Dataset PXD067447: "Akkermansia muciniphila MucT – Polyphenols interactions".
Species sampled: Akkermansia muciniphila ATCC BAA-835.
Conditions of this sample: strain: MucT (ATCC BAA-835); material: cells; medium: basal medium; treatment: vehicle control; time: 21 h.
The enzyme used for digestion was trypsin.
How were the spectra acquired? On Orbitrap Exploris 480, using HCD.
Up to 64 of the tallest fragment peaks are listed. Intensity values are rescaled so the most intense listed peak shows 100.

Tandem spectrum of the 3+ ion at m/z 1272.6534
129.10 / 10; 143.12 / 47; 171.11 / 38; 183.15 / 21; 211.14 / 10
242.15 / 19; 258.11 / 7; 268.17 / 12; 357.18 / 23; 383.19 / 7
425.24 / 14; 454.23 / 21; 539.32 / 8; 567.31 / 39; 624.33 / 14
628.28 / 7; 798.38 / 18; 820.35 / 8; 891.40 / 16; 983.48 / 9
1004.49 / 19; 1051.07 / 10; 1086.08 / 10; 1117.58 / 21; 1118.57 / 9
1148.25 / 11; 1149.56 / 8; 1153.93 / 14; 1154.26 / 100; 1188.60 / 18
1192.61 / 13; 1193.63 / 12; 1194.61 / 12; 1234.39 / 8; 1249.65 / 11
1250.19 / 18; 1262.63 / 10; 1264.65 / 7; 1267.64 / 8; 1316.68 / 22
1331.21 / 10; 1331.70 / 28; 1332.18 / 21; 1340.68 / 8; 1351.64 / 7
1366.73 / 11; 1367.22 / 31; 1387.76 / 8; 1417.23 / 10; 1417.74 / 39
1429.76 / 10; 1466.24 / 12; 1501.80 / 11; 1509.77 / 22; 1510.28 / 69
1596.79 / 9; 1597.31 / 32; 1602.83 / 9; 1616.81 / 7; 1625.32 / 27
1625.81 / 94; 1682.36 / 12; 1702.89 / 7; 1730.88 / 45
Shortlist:
* GIADPIGC[Propionamide]GQTAYNNVARQLTTAIQAIIARMEQQE [strong]
Modifications: propionamide on C8
Formula: C161H267N49O54S2
Theoretical neutral mass: 3814.9094 Da
Mass error: +7.6 ppm
Matched intensity: 55%
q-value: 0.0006
Protein match: protein-tyrosine-phosphatase (Amuc_1697, B2UM71)
Residues: 117-151
Precursor neutral mass: 3814.938 Da
Fragment matches: 820.35 y6, 891.40 y7, 1004.49 y8, 1117.58 y9, 1188.60 y10, 1316.68 y11, 1429.76 y12, 1702.89 y15, 1086.08 y19 2+, 1249.65 y22 2+, 1331.21 y23 2+, 1366.73 y24 2+, 1417.23 y25 2+, 1509.77 y27 2+, 1596.79 y28 2+, 1625.32 y29 2+, 171.11 b2, 242.15 b3, 357.18 b4, 454.23 b5, 567.31 b6, 624.33 b7, 798.38 b8, 983.48 b10, 258.11 y2-H2O, 1616.81 y29-NH3 2+, 1149.56 b22-H2O 2+, 143.12 a2, 539.32 a6, 268.17 int PIG, 383.19 int DPIG, 1510.28 y27 2+ M+1, 1625.81 y29 2+ M+1